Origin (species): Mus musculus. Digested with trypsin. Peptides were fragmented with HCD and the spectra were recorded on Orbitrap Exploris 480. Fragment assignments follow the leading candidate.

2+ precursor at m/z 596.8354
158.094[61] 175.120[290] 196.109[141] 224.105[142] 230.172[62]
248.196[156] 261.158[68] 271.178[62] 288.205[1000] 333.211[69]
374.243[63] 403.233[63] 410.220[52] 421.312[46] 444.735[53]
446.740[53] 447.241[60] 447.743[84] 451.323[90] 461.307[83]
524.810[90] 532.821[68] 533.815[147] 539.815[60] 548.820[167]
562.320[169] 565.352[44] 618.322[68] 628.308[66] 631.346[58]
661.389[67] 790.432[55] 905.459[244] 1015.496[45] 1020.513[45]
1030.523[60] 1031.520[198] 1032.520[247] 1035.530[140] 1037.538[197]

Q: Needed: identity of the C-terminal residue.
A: R, that is, arginine.

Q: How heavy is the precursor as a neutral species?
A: 1191.656 Da, i.e. (m/z − 1.00728) × 2.

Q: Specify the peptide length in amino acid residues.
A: Peptide length = 8 residues.

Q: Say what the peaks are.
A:
  175.120 y1 +R
  288.205 y2 +L
  403.233 y3 +D
  631.346 y5 +VE
  562.320 b3 +[TMTpro]-GAE
  661.389 b4 +V
  790.432 b5 +E
  905.459 b6 +D
  158.094 y1-NH3
  271.178 y2-NH3

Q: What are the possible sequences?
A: [TMTpro]-GAEVEDLR, probability 95%

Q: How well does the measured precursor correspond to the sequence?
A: +11.9 ppm, based on a calculated m/z of 596.8283.